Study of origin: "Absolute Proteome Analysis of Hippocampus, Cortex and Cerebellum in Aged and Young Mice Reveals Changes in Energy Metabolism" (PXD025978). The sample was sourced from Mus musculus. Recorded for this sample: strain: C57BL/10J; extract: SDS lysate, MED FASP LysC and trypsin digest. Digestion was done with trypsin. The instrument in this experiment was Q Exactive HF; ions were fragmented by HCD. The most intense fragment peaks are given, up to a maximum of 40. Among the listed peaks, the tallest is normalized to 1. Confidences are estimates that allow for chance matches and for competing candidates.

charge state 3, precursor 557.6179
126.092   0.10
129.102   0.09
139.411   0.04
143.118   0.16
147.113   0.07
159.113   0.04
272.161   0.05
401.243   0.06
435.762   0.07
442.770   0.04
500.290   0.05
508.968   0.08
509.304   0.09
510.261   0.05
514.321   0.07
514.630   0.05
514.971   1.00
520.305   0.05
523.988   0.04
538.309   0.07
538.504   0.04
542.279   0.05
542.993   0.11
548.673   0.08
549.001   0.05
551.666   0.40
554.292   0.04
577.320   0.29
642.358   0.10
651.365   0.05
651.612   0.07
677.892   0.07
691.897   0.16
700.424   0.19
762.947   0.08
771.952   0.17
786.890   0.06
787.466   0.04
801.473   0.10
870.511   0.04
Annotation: 147.113 [y1 +K] | 801.473 [y7] | 500.290 [y9++ +PT] | 577.320 [y11++ +PG] | 129.102 [y1-H2O] | 159.113 [a2]
Candidate sequences: {"VSSEDPGPTPQTRATK": "90%"}
Theoretical neutral mass: 1669.8271 Da
Precursor error: +2.8 ppm
Bond coverage: 4 of 15
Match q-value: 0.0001
Observed mass: 1669.832 Da
Residues whose order the peaks leave open: V1-D5, P6-G7, P8-T9, P10-T15